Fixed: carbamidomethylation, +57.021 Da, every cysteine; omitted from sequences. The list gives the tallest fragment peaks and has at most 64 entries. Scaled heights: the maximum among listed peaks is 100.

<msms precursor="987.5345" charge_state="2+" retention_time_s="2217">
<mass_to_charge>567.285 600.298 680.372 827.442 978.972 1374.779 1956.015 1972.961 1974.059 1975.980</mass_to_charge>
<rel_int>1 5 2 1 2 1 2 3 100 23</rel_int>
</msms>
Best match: NKIEN(deam)PKVYNLDIN(deam)GLK
Estimated probability: 0.30
Other contenders: N(deam)KIENPKVYNLDIN(deam)GLK, probability 0.20; NKIEN(deam)PKVYN(deam)LDINGLK, probability 0.05
Observed mass: 1973.054 Da
Fragment ions for the leading candidate:
1974.06: precursor
600.30: b5
1374.78: y12

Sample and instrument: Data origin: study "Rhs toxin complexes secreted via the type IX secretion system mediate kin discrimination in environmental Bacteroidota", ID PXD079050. Species: Chryseobacterium nematophagum. Recorded for this sample: material: culture supernatant (secreted proteins); genotype: wild type; time: overnight culture; extract: TCA precipitation. Protease: trypsin. Instrument: timsTOF HT.